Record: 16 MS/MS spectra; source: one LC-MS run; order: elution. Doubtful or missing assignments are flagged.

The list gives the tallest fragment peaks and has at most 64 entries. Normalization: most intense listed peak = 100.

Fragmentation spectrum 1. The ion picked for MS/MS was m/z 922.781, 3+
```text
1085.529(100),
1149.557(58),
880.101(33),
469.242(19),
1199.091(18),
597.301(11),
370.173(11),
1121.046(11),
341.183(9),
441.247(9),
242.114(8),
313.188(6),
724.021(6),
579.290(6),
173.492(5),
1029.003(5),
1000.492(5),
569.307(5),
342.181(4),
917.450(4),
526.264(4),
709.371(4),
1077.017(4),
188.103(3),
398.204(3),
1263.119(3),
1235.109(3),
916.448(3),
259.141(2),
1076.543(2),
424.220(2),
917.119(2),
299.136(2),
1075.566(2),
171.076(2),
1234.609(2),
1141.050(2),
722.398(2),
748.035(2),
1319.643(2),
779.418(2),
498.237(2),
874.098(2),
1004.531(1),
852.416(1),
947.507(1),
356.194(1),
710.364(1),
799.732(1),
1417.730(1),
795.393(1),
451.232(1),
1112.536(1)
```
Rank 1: GAP[+15.9949]GAVGAP[+15.9949]GPAGANGDRGEAGPAGPAGPAGPR, probable, 90%
Modified residues: oxidation on P3 and oxidation on P9; Chemical formula: C114H180N40O41; Share of listed intensity explained: 90%; Protein: Collagen type I alpha 2 chain (COL1A2, A0A8W4FM91); Residues whose order the peaks leave open: G1-A2, P11-A12, G13-A14, G16-D17, R18-E20, P23-A24, P26-R33
Identified fragments:
* 1085.529 = y25^2+
* 1149.557 = y27^2+
* 880.101 = y31^3+
* 469.242 = b6
* 1199.091 = y28^2+
* 597.301 = b8
* 370.173 = b5
* 1121.046 = y26^2+
* 341.183 = internal P[+15.9949]GAV
* 441.247 = a6
* 242.114 = b3
* 579.290 = b8-H2O
* 1029.003 = y24^2+
* 1000.492 = y23^2+
* 569.307 = a8
* 342.181 = a5
* 917.450 = b12-H2O
* 526.264 = b7
* 709.371 = y16^2+
* 1077.017 = y25-NH3^2+
* 398.204 = internal P[+15.9949]GAVG
* 1263.119 = y30^2+
* 1235.109 = y29^2+ isotope
* 916.448 = y21^2+
* 299.136 = b4
* 1075.566 = y13
* 171.076 = internal P[+15.9949]G
* 1234.609 = y29^2+
* 1141.050 = y27-NH3^2+
* 722.398 = y8
* 1319.643 = y31^2+
* 779.418 = y9
* 1004.531 = y12
* 852.416 = y19^2+
* 947.507 = y11
* 1417.730 = y16
* 795.393 = y18^2+
* 451.232 = b6-H2O
* 1112.536 = y26-NH3^2+

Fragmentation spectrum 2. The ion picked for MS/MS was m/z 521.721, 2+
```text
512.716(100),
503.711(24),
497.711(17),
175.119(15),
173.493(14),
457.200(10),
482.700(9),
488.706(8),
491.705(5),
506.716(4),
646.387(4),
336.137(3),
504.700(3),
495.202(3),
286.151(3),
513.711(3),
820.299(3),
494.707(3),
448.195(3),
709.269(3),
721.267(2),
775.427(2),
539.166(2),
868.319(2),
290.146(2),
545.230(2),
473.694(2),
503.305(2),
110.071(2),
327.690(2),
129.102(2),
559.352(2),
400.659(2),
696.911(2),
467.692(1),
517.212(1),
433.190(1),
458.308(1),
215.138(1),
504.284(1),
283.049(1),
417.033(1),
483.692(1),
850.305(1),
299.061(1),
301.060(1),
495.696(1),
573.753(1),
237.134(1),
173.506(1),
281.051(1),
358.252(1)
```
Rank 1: ELEEISER plus a calcium ion in place of two protons (+37.947 Da), site not determined, uncertain, 45%; or ELEELSER + a calcium ion in place of two protons (+37.947 Da) (site open), uncertain, 45%
These differ only by I and L, which have the same mass.
Identified fragments (best match):
* 512.716 = precursor-H2O^2+
* 175.119 = y1
* 457.200 = y7^2+
* 286.151 = y2-H2O
* 448.195 = y7-H2O^2+
* 721.267 = b6-H2O
* 539.166 = b4
* 868.319 = b7
* 400.659 = y6^2+
* 215.138 = a2
* 504.284 = y4
* 850.305 = b7-H2O

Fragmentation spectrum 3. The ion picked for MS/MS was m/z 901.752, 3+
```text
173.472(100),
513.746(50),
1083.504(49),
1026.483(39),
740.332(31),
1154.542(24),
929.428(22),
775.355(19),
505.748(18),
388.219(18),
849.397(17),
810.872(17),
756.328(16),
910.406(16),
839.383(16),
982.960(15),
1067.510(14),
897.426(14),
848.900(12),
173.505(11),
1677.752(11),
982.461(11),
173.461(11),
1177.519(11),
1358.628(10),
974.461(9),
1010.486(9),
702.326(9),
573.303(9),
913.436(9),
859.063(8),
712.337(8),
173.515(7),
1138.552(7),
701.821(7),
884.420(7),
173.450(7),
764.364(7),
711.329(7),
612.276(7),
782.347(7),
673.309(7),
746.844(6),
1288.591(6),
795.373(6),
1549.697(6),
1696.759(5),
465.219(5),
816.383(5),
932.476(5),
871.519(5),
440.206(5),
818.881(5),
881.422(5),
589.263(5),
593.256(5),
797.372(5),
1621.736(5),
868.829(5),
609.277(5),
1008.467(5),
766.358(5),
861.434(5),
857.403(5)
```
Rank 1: GAP[+15.9949]GDRGEPGPP[+15.9949]GPAGFAGPP[+15.9949]GADGQP[+15.9949]GAK, outside chance, 20%; or GAPGDRGEP[+15.9949]GPP[+15.9949]GPAGFAGPP[+15.9949]GADGQP[+15.9949]GAK, outside chance, 15%
The doubt is over which residue is modified.
Identified fragments (best match):
* 513.746 = y11^2+
* 1083.504 = y12
* 1026.483 = y11
* 1154.542 = y13
* 929.428 = y10
* 775.355 = b17^2+
* 388.219 = y4
* 849.397 = y19^2+ isotope
* 810.872 = b18^2+
* 756.328 = b8
* 910.406 = b10
* 839.383 = b19^2+
* 897.426 = y20^2+
* 848.900 = y19^2+
* 1677.752 = b19
* 1177.519 = b13
* 1358.628 = y15
* 974.461 = y22^2+
* 702.326 = b16^2+ isotope
* 573.303 = y6
* 859.063 = y28^3+
* 701.821 = b16^2+
* 673.309 = b15^2+
* 1549.697 = b17
* 465.219 = y10^2+
* 816.383 = y9
* 589.263 = b13^2+
* 609.277 = b7-H2O
* 1008.467 = b23^2+
* 766.358 = b17-H2O^2+

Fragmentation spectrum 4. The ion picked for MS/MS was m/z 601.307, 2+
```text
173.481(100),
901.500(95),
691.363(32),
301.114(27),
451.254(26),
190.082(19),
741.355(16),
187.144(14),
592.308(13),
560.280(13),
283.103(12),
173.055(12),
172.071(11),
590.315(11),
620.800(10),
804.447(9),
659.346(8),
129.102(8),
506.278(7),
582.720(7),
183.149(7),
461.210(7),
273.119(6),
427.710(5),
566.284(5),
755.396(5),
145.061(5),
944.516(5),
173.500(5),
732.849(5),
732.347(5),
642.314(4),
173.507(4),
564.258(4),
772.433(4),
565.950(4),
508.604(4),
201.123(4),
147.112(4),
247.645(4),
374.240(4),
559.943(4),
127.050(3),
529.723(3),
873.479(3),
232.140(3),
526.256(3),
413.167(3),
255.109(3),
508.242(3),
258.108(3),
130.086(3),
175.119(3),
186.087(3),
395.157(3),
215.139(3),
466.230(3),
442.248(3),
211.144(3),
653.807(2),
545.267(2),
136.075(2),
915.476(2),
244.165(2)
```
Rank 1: N[+0.9840]GQPITSENIK, secure, 98%
Modified residues: deamidation on N1; Chemical formula: C50H84N14O20; Share of listed intensity explained: 50%; Residues whose order the peaks leave open: N1-G2, S7-E8, N9-I10
Identified fragments:
* 901.500 = y8
* 691.363 = y6
* 301.114 = b3
* 451.254 = y8^2+
* 187.144 = internal IT-CO
* 592.308 = precursor-H2O^2+
* 283.103 = b3-H2O
* 173.055 = b2
* 590.315 = y5
* 804.447 = y7
* 129.102 = y1-H2O
* 506.278 = y9-H2O^2+
* 183.149 = internal PI-CO
* 273.119 = a3
* 145.061 = a2
* 642.314 = internal PITSEN
* 147.112 = y1
* 374.240 = y3
* 130.086 = y1-NH3
* 186.087 = internal GQ
* 215.139 = internal IT
* 442.248 = y8-H2O^2+
* 211.144 = internal PI

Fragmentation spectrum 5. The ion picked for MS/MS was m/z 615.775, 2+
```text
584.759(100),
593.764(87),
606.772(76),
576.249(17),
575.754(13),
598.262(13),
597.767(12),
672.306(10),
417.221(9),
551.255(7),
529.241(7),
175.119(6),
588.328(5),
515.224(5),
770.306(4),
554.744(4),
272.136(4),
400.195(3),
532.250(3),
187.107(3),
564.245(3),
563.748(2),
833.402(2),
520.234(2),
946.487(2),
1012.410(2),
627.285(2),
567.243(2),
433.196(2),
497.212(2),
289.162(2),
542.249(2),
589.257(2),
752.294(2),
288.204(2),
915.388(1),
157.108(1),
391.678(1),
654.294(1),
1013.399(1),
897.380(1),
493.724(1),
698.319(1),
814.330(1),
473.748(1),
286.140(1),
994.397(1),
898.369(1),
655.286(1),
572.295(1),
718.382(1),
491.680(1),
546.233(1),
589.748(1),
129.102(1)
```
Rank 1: none found

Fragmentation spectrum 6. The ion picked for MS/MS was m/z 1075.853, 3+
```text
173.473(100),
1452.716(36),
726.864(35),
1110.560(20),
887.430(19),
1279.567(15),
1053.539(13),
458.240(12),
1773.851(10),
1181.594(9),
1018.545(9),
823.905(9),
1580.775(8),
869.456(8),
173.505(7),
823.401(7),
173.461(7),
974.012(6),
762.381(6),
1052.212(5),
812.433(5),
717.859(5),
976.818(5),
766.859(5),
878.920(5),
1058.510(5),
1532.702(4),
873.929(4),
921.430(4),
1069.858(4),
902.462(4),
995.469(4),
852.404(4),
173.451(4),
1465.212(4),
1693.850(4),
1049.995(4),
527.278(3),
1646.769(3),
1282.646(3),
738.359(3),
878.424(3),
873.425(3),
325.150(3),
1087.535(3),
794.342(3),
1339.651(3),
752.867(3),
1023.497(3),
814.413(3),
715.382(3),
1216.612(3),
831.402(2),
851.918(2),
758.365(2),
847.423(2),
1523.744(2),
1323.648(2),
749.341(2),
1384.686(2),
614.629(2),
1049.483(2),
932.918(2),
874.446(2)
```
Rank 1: GPSGP[+15.9949]P[+15.9949]GPDGNKGEPGVLGAP[+15.9949]GTAGPSGPSGLPGER, outside chance, 15%; or GPSGPP[+15.9949]GP[+15.9949]DGNKGEPGVLGAP[+15.9949]GTAGPSGPSGLPGER, outside chance, 15%; or GP[+15.9949]SGPP[+15.9949]GPDGNKGEPGVLGAP[+15.9949]GTAGPSGPSGLPGER, outside chance, 10%
The doubt is over which residue is modified.
Identified fragments (best match):
* 1452.716 = y16
* 726.864 = y16^2+
* 1110.560 = y12
* 887.430 = b20^2+
* 1279.567 = b14
* 1053.539 = y11
* 458.240 = y4
* 1773.851 = b20
* 1181.594 = y13
* 823.905 = b18^2+ isotope
* 1580.775 = y18
* 869.456 = y9
* 823.401 = b18^2+
* 974.012 = y22^2+
* 762.381 = y17^2+
* 812.433 = y8
* 717.859 = y16-H2O^2+
* 766.859 = b17^2+
* 878.920 = b20-NH3^2+
* 1058.510 = b24^2+
* 1532.702 = b17
* 1069.858 = precursor-H2O^3+
* 1693.850 = y19
* 1049.995 = b24-NH3^2+
* 527.278 = y11^2+
* 1282.646 = y14
* 878.424 = b20-H2O^2+
* 794.342 = b9
* 1339.651 = y15
* 715.382 = y7
* 1216.612 = y27^2+
* 851.918 = b19^2+
* 847.423 = y19^2+
* 1523.744 = y17
* 1384.686 = b32^2+

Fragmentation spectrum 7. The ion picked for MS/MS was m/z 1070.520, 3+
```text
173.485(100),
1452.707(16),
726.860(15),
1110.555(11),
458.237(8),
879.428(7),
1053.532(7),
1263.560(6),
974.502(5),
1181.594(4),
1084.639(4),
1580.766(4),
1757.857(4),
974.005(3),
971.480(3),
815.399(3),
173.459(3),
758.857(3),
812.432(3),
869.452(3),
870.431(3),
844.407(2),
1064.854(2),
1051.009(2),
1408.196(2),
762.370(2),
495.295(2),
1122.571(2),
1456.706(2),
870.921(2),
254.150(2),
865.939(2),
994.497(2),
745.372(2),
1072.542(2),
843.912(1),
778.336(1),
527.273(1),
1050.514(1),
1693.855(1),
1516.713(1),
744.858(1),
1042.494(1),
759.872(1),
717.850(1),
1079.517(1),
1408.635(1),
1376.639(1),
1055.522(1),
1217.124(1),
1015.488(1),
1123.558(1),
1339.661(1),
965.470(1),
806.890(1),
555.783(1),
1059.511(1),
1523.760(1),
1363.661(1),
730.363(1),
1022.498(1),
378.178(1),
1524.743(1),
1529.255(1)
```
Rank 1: GPSGPP[+15.9949]GPDGNKGEPGVLGAP[+15.9949]GTAGPSGPSGLPGER, outside chance, 35%
Identified fragments:
* 1452.707 = y16
* 726.860 = y16^2+
* 1110.555 = y12
* 458.237 = y4
* 879.428 = b20^2+
* 1053.532 = y11
* 1263.560 = b14
* 974.502 = y22^2+ isotope
* 1181.594 = y13
* 1580.766 = y18
* 1757.857 = b20
* 974.005 = y22^2+
* 815.399 = b18^2+
* 758.857 = b17^2+
* 812.432 = y8
* 869.452 = y9
* 870.431 = b20-H2O^2+
* 844.407 = b19^2+ isotope
* 1064.854 = precursor-NH3^3+
* 1051.009 = b24^2+ isotope
* 762.370 = y17^2+
* 495.295 = internal PGVLGA
* 1122.571 = y25-NH3^2+
* 870.921 = b20-NH3^2+
* 254.150 = internal PGV
* 843.912 = b19^2+
* 778.336 = b9
* 527.273 = y11^2+
* 1050.514 = b24^2+
* 1693.855 = y19
* 1516.713 = b17
* 717.850 = y16-H2O^2+
* 1339.661 = y15
* 806.890 = b18-NH3^2+
* 555.783 = y12^2+
* 1523.760 = y17
* 378.178 = b5-H2O

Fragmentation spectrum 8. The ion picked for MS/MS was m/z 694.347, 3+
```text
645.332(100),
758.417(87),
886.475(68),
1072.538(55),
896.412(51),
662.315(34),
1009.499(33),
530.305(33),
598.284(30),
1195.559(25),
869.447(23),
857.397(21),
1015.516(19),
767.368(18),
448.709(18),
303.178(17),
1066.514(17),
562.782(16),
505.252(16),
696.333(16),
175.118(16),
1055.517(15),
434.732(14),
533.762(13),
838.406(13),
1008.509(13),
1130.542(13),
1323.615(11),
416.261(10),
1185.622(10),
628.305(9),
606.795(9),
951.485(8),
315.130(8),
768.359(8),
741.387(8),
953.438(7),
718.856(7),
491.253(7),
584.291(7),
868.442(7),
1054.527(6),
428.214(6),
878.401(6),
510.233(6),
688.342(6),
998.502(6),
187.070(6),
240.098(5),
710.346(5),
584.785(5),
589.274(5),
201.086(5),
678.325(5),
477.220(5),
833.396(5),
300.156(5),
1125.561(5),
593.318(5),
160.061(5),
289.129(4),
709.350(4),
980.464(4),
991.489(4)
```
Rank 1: K[+58.0055]HADSVAELGEQIDNLQR, favoured, 70%
Identified fragments:
* 645.332 = y5
* 758.417 = y6
* 886.475 = y7
* 1072.538 = y9
* 896.412 = b8
* 662.315 = b12^2+
* 1009.499 = b9
* 530.305 = y4
* 598.284 = b11^2+
* 1195.559 = b11
* 869.447 = y7-NH3
* 1015.516 = y8
* 767.368 = b7
* 448.709 = b8^2+
* 303.178 = y2
* 1066.514 = b10
* 505.252 = b9^2+
* 696.333 = b6
* 175.118 = y1
* 1055.517 = y9-NH3
* 434.732 = y7-H2O^2+
* 533.762 = b10^2+
* 1323.615 = b12
* 416.261 = y3
* 1185.622 = y10
* 628.305 = y5-NH3
* 315.130 = internal GEQ
* 741.387 = y6-NH3
* 718.856 = b13^2+
* 1054.527 = y9-H2O
* 428.214 = internal LGEQ
* 878.401 = b8-H2O
* 510.233 = b4
* 688.342 = precursor-H2O^3+
* 187.070 = internal AD
* 710.346 = b13-NH3^2+
* 589.274 = b11-H2O^2+
* 201.086 = internal AE
* 678.325 = b6-H2O
* 833.396 = b15^2+
* 300.156 = internal VAE
* 593.318 = y10^2+
* 991.489 = b9-H2O

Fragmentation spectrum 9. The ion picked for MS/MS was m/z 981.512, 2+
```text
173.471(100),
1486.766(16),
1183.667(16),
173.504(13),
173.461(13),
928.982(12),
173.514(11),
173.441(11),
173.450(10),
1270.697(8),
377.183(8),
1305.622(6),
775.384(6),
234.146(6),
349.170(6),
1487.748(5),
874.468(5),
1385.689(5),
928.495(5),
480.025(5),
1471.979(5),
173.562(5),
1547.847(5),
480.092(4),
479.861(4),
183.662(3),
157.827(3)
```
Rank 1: FTQVTDSPVLVQAQVN[+0.9840]SK, probable, 85%
Modified residues: deamidation on N16; Chemical formula: C86H140N22O30; Share of listed intensity explained: 24%; Residues whose order the peaks leave open: F1-Q3, T5-D6, P8-L10, Q12-V15, S17-K18
Identified fragments:
* 1486.766 = y14
* 1183.667 = y11
* 1270.697 = y12
* 377.183 = b3
* 775.384 = y7
* 234.146 = y2
* 349.170 = y3
* 874.468 = y8

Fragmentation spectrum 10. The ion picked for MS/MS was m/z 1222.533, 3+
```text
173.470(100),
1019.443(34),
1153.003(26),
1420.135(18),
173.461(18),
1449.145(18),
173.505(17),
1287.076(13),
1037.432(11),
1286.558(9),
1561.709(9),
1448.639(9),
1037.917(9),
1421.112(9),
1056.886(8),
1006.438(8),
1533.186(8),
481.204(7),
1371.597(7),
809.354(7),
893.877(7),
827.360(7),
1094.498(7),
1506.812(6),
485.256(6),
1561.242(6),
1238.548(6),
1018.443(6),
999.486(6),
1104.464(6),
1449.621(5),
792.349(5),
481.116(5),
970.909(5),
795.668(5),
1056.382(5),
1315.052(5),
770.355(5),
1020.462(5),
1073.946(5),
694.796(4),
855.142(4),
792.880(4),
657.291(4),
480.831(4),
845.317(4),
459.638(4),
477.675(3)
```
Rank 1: GSQGSQGPAGPP[+15.9949]GPP[+15.9949]GPP[+15.9949]GPPGPSGGGYDFGYEGDFYR, outside chance, 35%
Identified fragments:
* 1019.443 = y19^2+
* 1153.003 = y22^2+
* 1420.135 = y28^2+
* 1449.145 = y29^2+ isotope
* 1286.558 = y25^2+
* 1448.639 = y29^2+
* 1006.438 = y8
* 1371.597 = y27^2+
* 809.354 = b10-H2O
* 893.877 = y16^2+
* 827.360 = b10
* 1094.498 = b13
* 485.256 = y3
* 1104.464 = y21^2+
* 970.909 = y18^2+
* 1315.052 = y26^2+
* 770.355 = b9
* 1020.462 = b12-NH3
* 657.291 = y5

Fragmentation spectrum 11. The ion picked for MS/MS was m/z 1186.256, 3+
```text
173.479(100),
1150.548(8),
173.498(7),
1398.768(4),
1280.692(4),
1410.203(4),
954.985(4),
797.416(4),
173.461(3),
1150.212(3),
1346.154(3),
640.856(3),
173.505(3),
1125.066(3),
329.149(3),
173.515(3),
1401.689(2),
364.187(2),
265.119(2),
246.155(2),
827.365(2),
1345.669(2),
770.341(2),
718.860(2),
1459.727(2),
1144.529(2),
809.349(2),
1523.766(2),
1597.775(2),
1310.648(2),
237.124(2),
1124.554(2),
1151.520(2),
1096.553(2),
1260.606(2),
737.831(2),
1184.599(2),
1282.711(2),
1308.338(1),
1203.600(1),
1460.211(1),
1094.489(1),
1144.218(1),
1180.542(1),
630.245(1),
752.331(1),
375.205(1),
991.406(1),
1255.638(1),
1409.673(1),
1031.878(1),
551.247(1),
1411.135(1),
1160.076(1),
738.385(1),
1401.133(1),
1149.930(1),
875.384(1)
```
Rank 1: TYVFQVQAVNSAGPGQPSMPTDPVLLEDRPDAR at M+1, favoured, 80%; or TYVFQVQAVN[+0.9840]SAGPGQPSMPTDPVLLEDRPDAR, outside chance, 5%
A deamidated peptide is hard to tell from a heavier isotope of the unmodified one.
Protein: Myomesin-3 (MYOM3, A0A4X1VZ22)
Identified fragments (best match):
* 1280.692 = y11
* 954.985 = y17^2+
* 797.416 = y14^2+
* 640.856 = y11^2+
* 364.187 = b3
* 265.119 = b2
* 246.155 = y2
* 1345.669 = y26^2+
* 237.124 = a2
* 1124.554 = y21^2+
* 1260.606 = y24^2+
* 1203.600 = y23^2+
* 1409.673 = y27^2+
* 1160.076 = y22^2+
* 738.385 = b6

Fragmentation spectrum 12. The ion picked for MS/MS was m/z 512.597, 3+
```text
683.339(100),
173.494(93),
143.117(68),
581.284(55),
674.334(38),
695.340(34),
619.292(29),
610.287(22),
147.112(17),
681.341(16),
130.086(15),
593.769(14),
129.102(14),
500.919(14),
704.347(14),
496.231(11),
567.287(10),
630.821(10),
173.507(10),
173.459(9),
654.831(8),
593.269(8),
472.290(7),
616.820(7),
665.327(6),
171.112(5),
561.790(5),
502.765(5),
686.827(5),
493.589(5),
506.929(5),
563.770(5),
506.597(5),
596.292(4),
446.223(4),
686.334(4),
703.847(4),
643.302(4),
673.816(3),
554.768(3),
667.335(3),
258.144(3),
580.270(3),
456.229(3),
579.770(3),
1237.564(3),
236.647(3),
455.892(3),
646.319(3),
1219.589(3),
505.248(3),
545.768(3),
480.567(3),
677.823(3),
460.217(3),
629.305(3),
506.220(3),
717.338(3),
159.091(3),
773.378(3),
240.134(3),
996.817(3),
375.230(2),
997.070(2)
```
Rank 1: GIGWIPLGSLEVEK + a calcium ion in place of two protons (+37.947 Da) (site open), uncertain, 40%
Identified fragments:
* 683.339 = y12^2+
* 143.117 = a2
* 674.334 = y12-H2O^2+
* 147.112 = y1
* 130.086 = y1-NH3
* 129.102 = y1-H2O
* 654.831 = y11^2+
* 171.112 = b2
* 561.790 = y10^2+
* 493.589 = y13^3+
* 506.929 = precursor-NH3^3+
* 506.597 = precursor-H2O^3+
* 258.144 = y2-H2O
* 646.319 = y11-NH3^2+
* 505.248 = y9^2+
* 159.091 = imm(W)
* 375.230 = y3

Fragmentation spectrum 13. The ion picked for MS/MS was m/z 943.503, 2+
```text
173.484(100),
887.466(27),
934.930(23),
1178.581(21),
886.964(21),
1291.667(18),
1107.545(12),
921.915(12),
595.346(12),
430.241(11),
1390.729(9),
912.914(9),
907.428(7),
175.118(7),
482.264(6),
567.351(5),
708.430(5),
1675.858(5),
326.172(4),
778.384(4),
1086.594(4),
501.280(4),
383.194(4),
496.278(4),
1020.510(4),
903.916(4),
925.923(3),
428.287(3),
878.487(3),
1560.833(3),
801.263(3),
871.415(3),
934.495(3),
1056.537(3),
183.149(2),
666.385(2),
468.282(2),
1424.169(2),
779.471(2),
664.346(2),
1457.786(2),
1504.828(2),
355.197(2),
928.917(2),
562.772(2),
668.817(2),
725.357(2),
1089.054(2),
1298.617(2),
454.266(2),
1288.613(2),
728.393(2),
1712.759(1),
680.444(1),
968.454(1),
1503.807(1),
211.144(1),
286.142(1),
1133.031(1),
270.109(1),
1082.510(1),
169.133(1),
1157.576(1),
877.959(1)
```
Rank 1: LPN[+0.9840]GLVIASLENYAPASR, secure, 99%
Modified residues: deamidation on N3; Chemical formula: C84H136N22O27; Share of listed intensity explained: 51%; Residues whose order the peaks leave open: P15-S17
Identified fragments:
* 887.466 = y17^2+ isotope
* 1178.581 = y11
* 886.964 = y17^2+
* 1291.667 = y12
* 1107.545 = y10
* 595.346 = b6
* 430.241 = y4
* 1390.729 = y13
* 907.428 = y8
* 175.118 = y1
* 482.264 = internal PN[+0.9840]GLV
* 567.351 = a6
* 708.430 = b7
* 1675.858 = y16
* 326.172 = b3
* 778.384 = y7
* 501.280 = y5
* 383.194 = b4
* 496.278 = b5
* 1020.510 = y9
* 1560.833 = y15
* 934.495 = precursor-H2O^2+
* 183.149 = a2
* 468.282 = a5
* 779.471 = b8
* 664.346 = y6
* 355.197 = a4
* 1503.807 = y14
* 211.144 = b2
* 286.142 = internal N[+0.9840]GL
* 270.109 = internal PN[+0.9840]G
* 877.959 = y17-H2O^2+

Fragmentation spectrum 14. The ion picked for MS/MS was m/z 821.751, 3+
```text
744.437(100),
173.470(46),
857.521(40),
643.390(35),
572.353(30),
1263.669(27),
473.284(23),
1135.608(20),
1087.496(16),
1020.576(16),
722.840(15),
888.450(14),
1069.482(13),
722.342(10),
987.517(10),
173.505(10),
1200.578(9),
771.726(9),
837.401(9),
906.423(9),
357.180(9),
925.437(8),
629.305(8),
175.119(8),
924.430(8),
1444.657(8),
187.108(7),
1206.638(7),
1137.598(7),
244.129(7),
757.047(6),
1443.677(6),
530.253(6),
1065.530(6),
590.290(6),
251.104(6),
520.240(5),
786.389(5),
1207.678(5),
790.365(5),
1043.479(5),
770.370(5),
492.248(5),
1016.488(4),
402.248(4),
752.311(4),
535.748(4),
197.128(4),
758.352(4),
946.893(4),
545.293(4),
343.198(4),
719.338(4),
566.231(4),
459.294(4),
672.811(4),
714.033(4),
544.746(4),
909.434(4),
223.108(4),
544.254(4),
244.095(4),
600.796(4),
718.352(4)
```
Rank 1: VGK[+58.0055]TTYESYLGADYITAVANLR, favoured, 70%
Identified fragments:
* 744.437 = y7
* 857.521 = y8
* 643.390 = y6
* 572.353 = y5
* 1263.669 = y12
* 473.284 = y4
* 1135.608 = y10
* 1087.496 = b9
* 1020.576 = y9
* 722.840 = b13^2+ isotope
* 1069.482 = b9-H2O
* 722.342 = b13^2+
* 1200.578 = b10
* 837.401 = b7
* 906.423 = b8-H2O
* 357.180 = internal LGAD
* 925.437 = b8 isotope
* 629.305 = b11^2+
* 175.119 = y1
* 924.430 = b8
* 1206.638 = y11
* 244.129 = internal GK[+58.0055]
* 1443.677 = b13
* 251.104 = internal SY
* 402.248 = y3
* 545.293 = b5
* 343.198 = b3
* 223.108 = internal SY-CO
* 544.254 = b9^2+
* 244.095 = internal GAD
* 600.796 = b10^2+

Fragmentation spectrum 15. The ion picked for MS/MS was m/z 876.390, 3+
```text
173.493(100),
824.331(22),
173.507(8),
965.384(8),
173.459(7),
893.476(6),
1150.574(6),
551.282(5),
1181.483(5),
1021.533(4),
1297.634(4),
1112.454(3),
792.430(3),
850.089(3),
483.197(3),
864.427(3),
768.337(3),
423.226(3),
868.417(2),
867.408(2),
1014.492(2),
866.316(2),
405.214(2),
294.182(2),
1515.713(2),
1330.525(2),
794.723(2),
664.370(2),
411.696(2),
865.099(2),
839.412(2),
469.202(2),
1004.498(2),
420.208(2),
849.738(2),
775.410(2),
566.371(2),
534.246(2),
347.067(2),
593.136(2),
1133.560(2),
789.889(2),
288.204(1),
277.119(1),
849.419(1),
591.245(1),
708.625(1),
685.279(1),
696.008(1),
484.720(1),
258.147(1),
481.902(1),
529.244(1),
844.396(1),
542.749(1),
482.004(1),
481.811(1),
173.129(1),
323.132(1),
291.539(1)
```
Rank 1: RADGANS[+79.9663]NVFSMFEQTQIQEFK, probable, 85%
Modified residues: phosphorylation on S7; Chemical formula: C110H168N31O40PS; Share of listed intensity explained: 29%; Protein: MYL2 (MYL2, Q8MHY0); Residues whose order the peaks leave open: R1-N8, S11-M12, F21-K22
Identified fragments:
* 965.384 = b9
* 893.476 = y7
* 1150.574 = y9
* 551.282 = y4
* 1181.483 = b11-H2O
* 1021.533 = y8
* 1297.634 = y10
* 1112.454 = b10
* 792.430 = y6
* 483.197 = b9^2+
* 768.337 = b8-H3PO4
* 423.226 = y3
* 868.417 = b9-H3PO4 isotope
* 867.408 = b9-H3PO4
* 866.316 = b8
* 405.214 = y3-H2O
* 294.182 = y2
* 1515.713 = y12
* 1330.525 = b12
* 664.370 = y5
* 1004.498 = y8-NH3
* 775.410 = y6-NH3
* 1133.560 = y9-NH3
* 591.245 = b11-H2O^2+

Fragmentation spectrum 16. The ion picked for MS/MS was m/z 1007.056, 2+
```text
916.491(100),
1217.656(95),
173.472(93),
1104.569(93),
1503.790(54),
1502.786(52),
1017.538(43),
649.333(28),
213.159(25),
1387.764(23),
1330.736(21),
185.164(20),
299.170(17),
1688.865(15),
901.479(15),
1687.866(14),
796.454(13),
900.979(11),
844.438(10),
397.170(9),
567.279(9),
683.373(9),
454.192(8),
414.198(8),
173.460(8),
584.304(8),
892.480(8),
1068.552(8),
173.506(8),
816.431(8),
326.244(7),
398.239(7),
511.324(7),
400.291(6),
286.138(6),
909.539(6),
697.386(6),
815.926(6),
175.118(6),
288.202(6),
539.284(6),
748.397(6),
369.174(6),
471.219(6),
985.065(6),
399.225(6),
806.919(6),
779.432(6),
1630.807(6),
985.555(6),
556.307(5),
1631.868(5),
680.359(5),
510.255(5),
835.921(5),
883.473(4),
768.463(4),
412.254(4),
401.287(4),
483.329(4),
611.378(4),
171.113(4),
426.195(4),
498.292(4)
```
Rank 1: LVIGQN[+0.9840]GILSTPAVSC[+58.0055]IIR, secure, 99%
Modified residues: deamidation on N6 and carboxymethylation on C16; Chemical formula: C88H153N23O28S; Share of listed intensity explained: 76%; Residues whose order the peaks leave open: L1-V2, P12-A13, S15-C16
Identified fragments:
* 916.491 = y8
* 1217.656 = y11
* 1104.569 = y10
* 1503.790 = y14 isotope
* 1502.786 = y14
* 1017.538 = y9
* 649.333 = y5
* 213.159 = b2
* 1387.764 = y13
* 1330.736 = y12
* 185.164 = a2
* 299.170 = internal IGQ
* 1688.865 = y16 isotope
* 901.479 = y17^2+ isotope
* 1687.866 = y16
* 796.454 = b8
* 900.979 = y17^2+
* 844.438 = y16^2+
* 683.373 = b7
* 414.198 = internal IGQN[+0.9840]
* 816.431 = y15^2+ isotope
* 326.244 = b3
* 398.239 = internal VIGQ
* 511.324 = b5
* 286.138 = internal N[+0.9840]GI
* 909.539 = b9
* 815.926 = y15^2+
* 175.118 = y1
* 288.202 = y2
* 748.397 = y6
* 399.225 = internal N[+0.9840]GIL
* 806.919 = y15-H2O^2+
* 779.432 = b8-NH3
* 835.921 = y16-NH3^2+
* 768.463 = a8
* 401.287 = y3
* 483.329 = a5
* 171.113 = internal IG

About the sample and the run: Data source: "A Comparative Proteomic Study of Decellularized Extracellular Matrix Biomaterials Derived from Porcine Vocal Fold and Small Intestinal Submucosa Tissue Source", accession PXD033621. Material from Sus scrofa was analysed. Sample conditions: material: vocal fold; treatment: native (not decellularized). The proteins had been digested by trypsin. Instrument for these spectra: Orbitrap Fusion.